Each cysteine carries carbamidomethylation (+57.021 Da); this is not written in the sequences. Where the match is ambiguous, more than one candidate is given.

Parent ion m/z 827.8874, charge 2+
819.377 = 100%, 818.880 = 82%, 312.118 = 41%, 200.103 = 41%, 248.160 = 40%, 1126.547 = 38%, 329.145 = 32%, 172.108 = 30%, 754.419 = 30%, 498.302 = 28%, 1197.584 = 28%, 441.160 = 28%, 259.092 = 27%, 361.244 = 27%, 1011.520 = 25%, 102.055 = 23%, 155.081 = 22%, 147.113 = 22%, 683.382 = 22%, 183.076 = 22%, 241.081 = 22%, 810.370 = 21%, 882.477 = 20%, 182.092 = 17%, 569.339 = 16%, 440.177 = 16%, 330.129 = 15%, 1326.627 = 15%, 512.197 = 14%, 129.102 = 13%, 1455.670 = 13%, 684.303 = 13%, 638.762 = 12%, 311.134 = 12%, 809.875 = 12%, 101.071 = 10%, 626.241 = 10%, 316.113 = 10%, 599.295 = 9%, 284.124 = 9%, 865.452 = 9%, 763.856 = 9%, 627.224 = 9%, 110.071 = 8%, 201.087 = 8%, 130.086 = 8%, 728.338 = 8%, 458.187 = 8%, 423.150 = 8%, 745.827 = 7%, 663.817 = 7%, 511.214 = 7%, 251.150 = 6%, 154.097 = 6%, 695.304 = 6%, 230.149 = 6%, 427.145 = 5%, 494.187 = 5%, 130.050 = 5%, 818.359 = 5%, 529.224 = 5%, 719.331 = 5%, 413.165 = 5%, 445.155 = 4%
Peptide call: QAEEADEQANAHLTK
Assignment confidence: 99%
Formula: C67H107N21O28
Monoisotopic mass: 1653.7594 Da
Error: +0.5 ppm
Bonds covered: 14 of 14
Residues whose order the peaks leave open: none
Matched peaks: {"a1+": 101.071, "imm(E)": 102.055, "imm(H)": 110.071, "y1-H2O+": 129.102, "y1-NH3+": 130.086, "y1+": 147.113, "a2+": 172.108, "b2-H2O+": 182.092, "b2-NH3+": 183.076, "b2+": 200.103, "AE internal": 201.087, "y2-H2O+": 230.149, "EE-H2O internal": 241.081, "y2+": 248.160, "HL internal": 251.150, "EE internal": 259.092, "b3-H2O+": 311.134, "b3-NH3+": 312.118, "EAD internal": 316.113, "b3+": 329.145, "AEE internal": 330.129, "y3+": 361.244, "b4-H2O+": 440.177, "b4-NH3+": 441.160, "EEAD internal": 445.155, "b4+": 458.187, "y4+": 498.302, "b5-H2O+": 511.214, "b5-NH3+": 512.197, "b5+": 529.224, "y5+": 569.339, "y11++": 599.295, "b6-H2O+": 626.241, "b6-NH3+": 627.224, "b12-H2O++": 638.762, "y12++": 663.817, "y6+": 683.382, "b13-H2O++": 695.304, "y13-H2O++": 719.331, "y13++": 728.338, "b14-H2O++": 745.827, "y7+": 754.419, "y14++": 763.856, "prec-H2O++": 818.880, "prec-NH3++": 819.377, "y8-NH3+": 865.452, "y8+": 882.477, "y9+": 1011.520, "y10+": 1126.547, "y11+": 1197.584, "y12+": 1326.627, "y13+": 1455.670}

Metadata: The analysed material came from Homo sapiens. Digestion enzyme: trypsin. For these spectra the fragmentation method was HCD.